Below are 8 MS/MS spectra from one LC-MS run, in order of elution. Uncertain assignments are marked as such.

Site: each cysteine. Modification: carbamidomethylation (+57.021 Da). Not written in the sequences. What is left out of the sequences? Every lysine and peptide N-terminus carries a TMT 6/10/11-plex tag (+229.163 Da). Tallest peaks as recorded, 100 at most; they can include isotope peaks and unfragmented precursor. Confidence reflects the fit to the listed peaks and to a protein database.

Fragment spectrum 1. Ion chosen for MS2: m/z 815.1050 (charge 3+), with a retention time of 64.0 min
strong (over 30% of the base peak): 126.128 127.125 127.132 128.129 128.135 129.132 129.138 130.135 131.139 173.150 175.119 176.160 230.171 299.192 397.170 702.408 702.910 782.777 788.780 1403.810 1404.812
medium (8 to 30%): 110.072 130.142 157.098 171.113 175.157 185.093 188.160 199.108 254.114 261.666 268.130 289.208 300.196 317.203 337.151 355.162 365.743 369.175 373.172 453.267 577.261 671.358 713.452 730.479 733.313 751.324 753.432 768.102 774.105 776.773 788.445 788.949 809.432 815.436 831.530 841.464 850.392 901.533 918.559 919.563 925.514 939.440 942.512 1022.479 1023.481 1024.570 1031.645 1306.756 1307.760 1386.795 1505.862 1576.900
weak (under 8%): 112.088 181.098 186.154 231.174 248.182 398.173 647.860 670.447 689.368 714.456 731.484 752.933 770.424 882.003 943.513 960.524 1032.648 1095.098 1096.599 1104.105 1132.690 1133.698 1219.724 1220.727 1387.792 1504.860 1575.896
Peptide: S[+79.9663]PTSSVATPSSTISTPTKR, 98%
Modified residues: phosphorylation on S1 | Elemental formula: C95[13C]8H178N25[15N]2O38P | Bond coverage: 12 of 18
Annotated peaks: {"129.138": "tag reporter", "127.132": "tag reporter", "127.125": "tag reporter", "230.171": "cleaved tag", "130.135": "tag reporter", "397.170": "b1", "1404.812": "y11 isotope", "129.132": "tag reporter", "131.139": "tag reporter", "702.910": "y11^2 isotope", "128.135": "tag reporter", "1403.810": "y11", "128.129": "tag reporter", "126.128": "tag reporter", "175.119": "y1", "702.408": "y11^2", "918.559": "y6", "730.479": "y4", "713.452": "y4-17", "919.563": "y6 isotope", "809.432": "prec-17^3", "130.142": "tag reporter", "753.432": "y12^2 isotope", "751.324": "b5-18", "788.949": "y13^2 isotope", "942.512": "b8-98", "373.172": "internal-PTSS", "365.743": "y4^2", "577.261": "b3-18", "1022.479": "b8-18", "369.175": "a1", "1505.862": "y12 isotope", "1031.645": "y7", "788.445": "y13^2", "671.358": "b5-98", "841.464": "b7-98", "901.533": "y6-17", "850.392": "b6-18", "939.440": "b7", "831.530": "y5", "1306.756": "y10", "1307.760": "y10 isotope", "1386.795": "y11-17", "1023.481": "b8-18 isotope", "752.933": "y12^2", "1133.698": "y8 isotope", "714.456": "y4-17 isotope", "1575.896": "y13", "731.484": "y4 isotope", "943.513": "b8-98 isotope", "1032.648": "y7 isotope", "1219.724": "y9", "231.174": "cleaved tag isotope", "1387.792": "y11-17 isotope", "398.173": "b1 isotope", "1220.727": "y9 isotope", "1132.690": "y8", "770.424": "b6-98", "112.088": "immonium R-17", "1504.860": "y12"}

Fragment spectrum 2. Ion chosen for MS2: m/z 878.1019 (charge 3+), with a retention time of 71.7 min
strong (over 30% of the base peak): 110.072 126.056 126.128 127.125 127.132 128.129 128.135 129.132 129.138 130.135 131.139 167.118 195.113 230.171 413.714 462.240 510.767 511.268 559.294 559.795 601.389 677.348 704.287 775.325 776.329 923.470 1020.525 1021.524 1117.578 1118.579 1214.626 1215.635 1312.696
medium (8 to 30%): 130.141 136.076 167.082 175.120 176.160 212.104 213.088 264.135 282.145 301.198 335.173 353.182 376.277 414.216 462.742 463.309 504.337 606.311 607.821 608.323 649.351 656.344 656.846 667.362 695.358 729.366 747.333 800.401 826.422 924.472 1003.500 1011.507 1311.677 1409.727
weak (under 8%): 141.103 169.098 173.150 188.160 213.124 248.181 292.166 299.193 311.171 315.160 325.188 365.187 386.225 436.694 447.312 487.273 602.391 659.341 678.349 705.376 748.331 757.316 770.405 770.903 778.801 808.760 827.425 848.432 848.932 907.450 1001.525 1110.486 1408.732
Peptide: S[+79.9663]SYGAPPSAPPPPPPPPPQGGSQR, 90%; or SS[+79.9663]YGAPPSAPPPPPPPPPQGGSQR, 10%
These differ only in where the modification sits.
Modified residues: phosphorylation on S1 | Elemental formula: C112[13C]4H176N30[15N]O37P | Bond coverage: 11 of 23
Annotated peaks (first sequence): {"129.138": "tag reporter", "127.132": "tag reporter", "230.171": "cleaved tag", "775.325": "b5", "127.125": "tag reporter", "462.240": "y9^2", "195.113": "internal-PP", "510.767": "y10^2", "126.128": "tag reporter", "131.139": "tag reporter", "128.135": "tag reporter", "128.129": "tag reporter", "129.132": "tag reporter", "130.135": "tag reporter", "677.348": "b5-98", "923.470": "y9", "1117.578": "y11", "559.294": "y11^2", "1118.579": "y11 isotope", "511.268": "y10^2 isotope", "413.714": "y8^2", "1215.635": "y12 isotope", "1020.525": "y10", "167.118": "internal-PP-28", "559.795": "y11^2 isotope", "1021.524": "y10 isotope", "1214.626": "y12", "776.329": "b5 isotope", "704.287": "b4", "264.135": "internal-PPS-18", "130.141": "tag reporter", "607.821": "y12^2", "608.323": "y12^2 isotope", "462.742": "y9^2 isotope", "826.422": "y8", "414.216": "y8^2 isotope", "1311.677": "y13", "924.472": "y9 isotope", "606.311": "b4-98", "1003.500": "y10-17", "747.333": "a5", "136.076": "immonium Y", "656.846": "y13^2 isotope", "353.182": "internal-APPS", "282.145": "internal-PPS", "175.120": "y1", "656.344": "y13^2", "729.366": "y7", "169.098": "internal-AP", "386.225": "b2-98", "1408.732": "y14", "827.425": "y8 isotope", "365.187": "y7^2", "678.349": "b5-98 isotope", "292.166": "internal-PPP", "141.103": "internal-AP-28", "757.316": "b5-18", "748.331": "a5 isotope"}

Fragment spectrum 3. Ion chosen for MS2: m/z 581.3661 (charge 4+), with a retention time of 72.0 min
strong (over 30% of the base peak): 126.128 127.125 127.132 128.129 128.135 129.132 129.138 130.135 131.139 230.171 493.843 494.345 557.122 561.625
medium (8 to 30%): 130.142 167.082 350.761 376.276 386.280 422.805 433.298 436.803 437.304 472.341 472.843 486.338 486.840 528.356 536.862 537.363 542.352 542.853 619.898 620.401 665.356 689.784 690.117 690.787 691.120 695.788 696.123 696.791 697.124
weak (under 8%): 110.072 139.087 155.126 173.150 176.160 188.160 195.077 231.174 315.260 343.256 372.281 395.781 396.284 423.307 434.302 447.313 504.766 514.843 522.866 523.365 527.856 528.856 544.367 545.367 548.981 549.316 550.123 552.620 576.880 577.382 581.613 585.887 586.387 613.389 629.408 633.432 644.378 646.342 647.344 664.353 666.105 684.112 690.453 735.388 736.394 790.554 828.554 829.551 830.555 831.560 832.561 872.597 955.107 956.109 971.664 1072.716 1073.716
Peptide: LKATVTPS[+79.9663]PVKGK, 95%
Modified residues: phosphorylation on S8 | Elemental formula: C92[13C]16H189N20[15N]4O28P | Bond coverage: 10 of 12
Annotated peaks: {"127.132": "tag reporter", "129.138": "tag reporter", "126.128": "tag reporter", "127.125": "tag reporter", "131.139": "tag reporter", "130.135": "tag reporter", "128.135": "tag reporter", "128.129": "tag reporter", "129.132": "tag reporter", "230.171": "cleaved tag", "493.843": "y5^2", "494.345": "y5^2 isotope", "130.142": "tag reporter", "537.363": "b6^2 isotope", "486.338": "b5^2", "436.803": "b4^2", "433.298": "y2", "536.862": "b6^2", "437.304": "b4^2 isotope", "486.840": "b5^2 isotope", "620.401": "b8-98^2 isotope", "376.276": "y1", "619.898": "b8-98^2", "386.280": "b3^2", "350.761": "b2^2", "577.382": "b7-17^2 isotope", "576.880": "b7-17^2", "395.781": "y3^2", "343.256": "b1", "1073.716": "b6 isotope", "231.174": "cleaved tag isotope", "1072.716": "b6", "872.597": "b4", "396.284": "y3^2 isotope", "434.302": "y2 isotope", "527.856": "b6-18^2", "790.554": "y3", "971.664": "b5", "315.260": "a1"}

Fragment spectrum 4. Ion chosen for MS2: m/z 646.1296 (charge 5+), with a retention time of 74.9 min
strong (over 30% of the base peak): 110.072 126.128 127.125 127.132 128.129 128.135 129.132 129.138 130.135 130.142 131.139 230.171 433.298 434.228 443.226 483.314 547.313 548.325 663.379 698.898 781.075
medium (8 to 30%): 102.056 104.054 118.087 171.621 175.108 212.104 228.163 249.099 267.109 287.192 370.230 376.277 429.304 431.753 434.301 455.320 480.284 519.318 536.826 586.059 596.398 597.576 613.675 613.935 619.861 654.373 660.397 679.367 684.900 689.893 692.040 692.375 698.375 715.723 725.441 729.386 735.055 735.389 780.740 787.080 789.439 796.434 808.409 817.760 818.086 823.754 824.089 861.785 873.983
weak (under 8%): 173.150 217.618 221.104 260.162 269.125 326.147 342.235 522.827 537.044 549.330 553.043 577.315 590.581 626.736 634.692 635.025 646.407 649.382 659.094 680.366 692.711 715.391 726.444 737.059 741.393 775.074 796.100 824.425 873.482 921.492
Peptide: GM[+15.9949]IIEHEGDRPAS[+79.9663]KTEIEMDGK, 80%; or GM[+15.9949]IIEHEGDRPASKT[+79.9663]EIEMDGK, 20%
These differ only in where the modification sits.
Annotated peaks (first sequence): {"110.072": "immonium H", "433.298": "y2", "127.125": "tag reporter", "129.138": "tag reporter", "127.132": "tag reporter", "128.129": "tag reporter", "130.135": "tag reporter", "129.132": "tag reporter", "548.325": "y3", "131.139": "tag reporter", "434.228": "b2", "230.171": "cleaved tag", "128.135": "tag reporter", "126.128": "tag reporter", "130.142": "tag reporter", "547.313": "b3", "483.314": "b3-64", "725.441": "b5-64", "679.367": "y4", "102.056": "immonium E", "370.230": "b2-64", "519.318": "a3", "596.398": "b4-64", "808.409": "y5", "789.439": "b5", "376.277": "y1", "287.192": "b1", "104.054": "immonium M", "660.397": "b4", "434.301": "y2 isotope", "873.983": "y12-98^2 isotope", "549.330": "y3 isotope", "873.482": "y12-98^2", "726.444": "b5-64 isotope", "921.492": "y6", "680.366": "y4 isotope"}

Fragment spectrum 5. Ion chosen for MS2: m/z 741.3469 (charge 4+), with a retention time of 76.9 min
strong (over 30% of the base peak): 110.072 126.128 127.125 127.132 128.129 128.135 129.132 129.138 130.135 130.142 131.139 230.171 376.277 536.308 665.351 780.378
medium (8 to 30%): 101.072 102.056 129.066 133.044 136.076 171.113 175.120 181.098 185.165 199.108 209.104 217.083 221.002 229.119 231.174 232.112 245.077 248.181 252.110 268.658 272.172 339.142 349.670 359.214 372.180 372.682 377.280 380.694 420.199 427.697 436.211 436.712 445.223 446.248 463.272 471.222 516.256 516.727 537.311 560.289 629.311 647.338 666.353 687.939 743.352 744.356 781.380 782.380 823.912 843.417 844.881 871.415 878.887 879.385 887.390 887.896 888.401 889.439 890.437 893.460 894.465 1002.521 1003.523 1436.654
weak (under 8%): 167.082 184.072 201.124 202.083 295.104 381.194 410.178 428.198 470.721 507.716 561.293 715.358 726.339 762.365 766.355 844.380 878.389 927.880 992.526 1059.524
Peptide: ESNS[+79.9663]NQCVYAAHNSVVIDECK, 98%
Modified residues: phosphorylation on S4 | Elemental formula: C114[13C]8H195N32[15N]2O45PS2 | Bond coverage: 9 of 20
Annotated peaks: {"110.072": "immonium H", "230.171": "cleaved tag", "376.277": "y1", "129.138": "tag reporter", "130.135": "tag reporter", "128.135": "tag reporter", "128.129": "tag reporter", "127.132": "tag reporter", "536.308": "y2", "129.132": "tag reporter", "131.139": "tag reporter", "127.125": "tag reporter", "126.128": "tag reporter", "130.142": "tag reporter", "780.378": "y4", "665.351": "y3", "133.044": "immonium C(cam)", "781.380": "y4 isotope", "136.076": "immonium Y", "560.289": "b3", "102.056": "immonium E", "743.352": "b5-98", "377.280": "y1 isotope", "537.311": "y2 isotope", "893.460": "y5", "359.214": "b1", "666.353": "y3 isotope", "252.110": "internal-HN", "101.072": "immonium Q", "209.104": "internal-AH", "647.338": "y3-18", "245.077": "internal-DE", "744.356": "b5-98 isotope", "888.401": "b14-98^2 2nd isotope", "629.311": "b4-98", "446.248": "b2", "894.465": "y5 isotope", "871.415": "b6-98", "782.380": "y4 2nd isotope", "339.142": "internal-HNS", "887.896": "b14-98^2 isotope", "229.119": "internal-ID", "268.658": "y2^2", "217.083": "internal-DE-28", "887.390": "b14-98^2", "231.174": "cleaved tag isotope", "992.526": "y6", "927.880": "b14-17^2", "762.365": "y4-18", "561.293": "b3 isotope", "201.124": "internal-ID-28", "184.072": "internal-SN-18", "410.178": "internal-AHNS", "202.083": "internal-SN"}

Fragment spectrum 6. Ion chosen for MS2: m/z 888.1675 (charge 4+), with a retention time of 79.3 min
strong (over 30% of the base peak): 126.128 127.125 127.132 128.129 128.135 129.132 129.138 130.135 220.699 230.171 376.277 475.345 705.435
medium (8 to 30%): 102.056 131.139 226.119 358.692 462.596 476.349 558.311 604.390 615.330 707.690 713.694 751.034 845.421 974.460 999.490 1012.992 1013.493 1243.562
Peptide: AEGAGTEEEGT[+79.9663]PKES[+79.9663]EPQAAADATEVK, 85%
Modified residues: phosphorylation on T11 and phosphorylation on S15 | Elemental formula: C134[13C]12H238N33[15N]3O61P2 | Bond coverage: 8 of 26
Annotated peaks: {"376.277": "y1", "475.345": "y2", "127.125": "tag reporter", "705.435": "y4", "230.171": "cleaved tag", "127.132": "tag reporter", "126.128": "tag reporter", "128.135": "tag reporter", "130.135": "tag reporter", "129.132": "tag reporter", "129.138": "tag reporter", "128.129": "tag reporter", "1243.562": "b11-98", "604.390": "y3", "226.119": "internal-PQ", "974.460": "b8", "102.056": "immonium E", "845.421": "b7", "131.139": "tag reporter", "558.311": "b4", "615.330": "b5", "476.349": "y2 isotope"}

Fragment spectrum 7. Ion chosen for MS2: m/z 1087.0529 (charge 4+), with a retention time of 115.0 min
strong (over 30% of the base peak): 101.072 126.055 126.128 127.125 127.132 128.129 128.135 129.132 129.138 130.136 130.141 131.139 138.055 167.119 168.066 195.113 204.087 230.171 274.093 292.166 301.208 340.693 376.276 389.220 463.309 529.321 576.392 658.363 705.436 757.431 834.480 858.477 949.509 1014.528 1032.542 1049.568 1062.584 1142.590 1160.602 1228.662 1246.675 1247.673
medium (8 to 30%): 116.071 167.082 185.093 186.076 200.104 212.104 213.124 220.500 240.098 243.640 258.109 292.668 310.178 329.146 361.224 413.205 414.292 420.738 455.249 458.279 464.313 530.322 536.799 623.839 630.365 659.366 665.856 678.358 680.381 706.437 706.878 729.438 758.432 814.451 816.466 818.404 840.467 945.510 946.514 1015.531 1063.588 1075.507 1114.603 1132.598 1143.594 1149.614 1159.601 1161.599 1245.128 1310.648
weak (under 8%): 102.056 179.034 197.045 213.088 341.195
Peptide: ALDEVTSSQPPPPPPPPPPTQEAQETT[+79.9663]PSLDEELSK, 50%; or ALDEVTSSQPPPPPPPPPPTQEAQET[+79.9663]TPSLDEELSK, 20%; or ALDEVTSSQPPPPPPPPPPT[+79.9663]QEAQETTPSLDEELSK, 15%
These differ only in where the modification sits.
Annotated peaks (first sequence): {"463.309": "y2", "658.363": "b4", "529.321": "b3", "757.431": "b5", "230.171": "cleaved tag", "129.132": "tag reporter", "129.138": "tag reporter", "127.132": "tag reporter", "376.276": "y1", "1246.675": "y9", "1142.590": "b9-18", "1160.602": "b9", "131.139": "tag reporter", "128.129": "tag reporter", "130.141": "tag reporter", "128.135": "tag reporter", "949.509": "y6", "127.125": "tag reporter", "576.392": "y3", "130.136": "tag reporter", "389.220": "internal-PPPP", "834.480": "y5", "1228.662": "y9-18", "292.166": "internal-PPP", "195.113": "internal-PP", "301.208": "b1", "1014.528": "b8-18", "1247.673": "y9 isotope", "126.128": "tag reporter", "858.477": "b6", "101.072": "immonium Q", "167.119": "internal-PP-28", "705.436": "y4", "1032.542": "b8", "1062.584": "y7", "258.109": "internal-QE", "1143.594": "b9-18 isotope", "414.292": "b2", "758.432": "b5 isotope", "1161.599": "b9 isotope", "945.510": "b7", "659.366": "b4 isotope", "630.365": "a4", "1015.531": "b8-18 isotope", "706.437": "y4 isotope", "464.313": "y2 isotope", "185.093": "internal-PS", "840.467": "b6-18", "530.322": "b3 isotope", "167.082": "internal-PS-18", "329.146": "internal-QEA", "729.438": "a5", "1132.598": "y8-17", "1063.588": "y7 isotope", "816.466": "y5-18", "200.104": "internal-AQ", "413.205": "internal-PSLD", "946.514": "b7 isotope", "1149.614": "y8", "623.839": "y9^2", "240.098": "internal-QE-18", "102.056": "immonium E"}

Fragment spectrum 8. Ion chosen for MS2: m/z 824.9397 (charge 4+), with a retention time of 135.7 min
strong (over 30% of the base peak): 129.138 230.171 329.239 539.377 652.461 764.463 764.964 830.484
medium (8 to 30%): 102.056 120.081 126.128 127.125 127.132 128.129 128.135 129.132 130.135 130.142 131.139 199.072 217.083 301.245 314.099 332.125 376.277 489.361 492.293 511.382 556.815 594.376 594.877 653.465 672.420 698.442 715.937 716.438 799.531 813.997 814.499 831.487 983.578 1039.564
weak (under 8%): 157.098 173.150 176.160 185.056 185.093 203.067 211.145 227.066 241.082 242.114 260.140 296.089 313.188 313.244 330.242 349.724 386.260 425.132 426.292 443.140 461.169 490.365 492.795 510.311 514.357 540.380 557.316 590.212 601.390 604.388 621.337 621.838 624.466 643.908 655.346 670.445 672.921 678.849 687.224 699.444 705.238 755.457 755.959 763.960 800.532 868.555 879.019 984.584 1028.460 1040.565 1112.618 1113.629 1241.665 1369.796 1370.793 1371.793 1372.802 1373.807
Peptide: VPLLFS[+79.9663]DEEDSEVPSGVKPEDLK, 99%
Modified residues: phosphorylation on S6 | Elemental formula: C136[13C]12H238N28[15N]3O50P | Bond coverage: 15 of 22
Annotated peaks: {"764.463": "y10^2", "764.964": "y10^2 isotope", "230.171": "cleaved tag", "652.461": "b4", "329.239": "b1", "539.377": "b3", "830.484": "y5", "129.138": "tag reporter", "127.132": "tag reporter", "489.361": "y2", "120.081": "immonium F", "129.132": "tag reporter", "130.135": "tag reporter", "127.125": "tag reporter", "131.139": "tag reporter", "128.129": "tag reporter", "128.135": "tag reporter", "130.142": "tag reporter", "126.128": "tag reporter", "698.442": "internal-PSGVK", "301.245": "a1", "653.465": "b4 isotope", "102.056": "immonium E", "594.376": "y6^2", "715.937": "y9^2", "376.277": "y1", "813.997": "y11^2", "672.420": "y8^2", "831.487": "y5 isotope", "814.499": "y11^2 isotope", "716.438": "y9^2 isotope", "799.531": "b5", "217.083": "internal-SE", "983.578": "b7-98", "511.382": "a3", "199.072": "internal-SE-18", "594.877": "y6^2 isotope", "672.921": "y8^2 isotope", "540.380": "b3 isotope", "604.388": "y3", "624.466": "a4", "185.056": "internal-DS-18", "426.292": "b2", "242.114": "internal-PSG", "601.390": "internal-SGVK", "1112.618": "b8-98", "699.444": "internal-PSGVK isotope", "203.067": "internal-DS", "490.365": "y2 isotope", "514.357": "internal-GVK", "185.093": "internal-PS", "1241.665": "b9-98", "157.098": "internal-GV", "330.242": "b1 isotope", "211.145": "internal-PL", "868.555": "b6-98", "800.532": "b5 isotope", "755.457": "y10-18^2", "755.959": "y10-18^2 isotope", "1113.629": "b8-98 isotope", "643.908": "y7^2", "984.584": "b7-98 isotope"}

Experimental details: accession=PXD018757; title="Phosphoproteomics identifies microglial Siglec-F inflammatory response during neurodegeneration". Organism(s): Mus musculus. Sample details: method: TMT labelled, phosphopeptide enrichment, LC-MS/MS. The protease here was trypsin. Method used for fragmentation: HCD.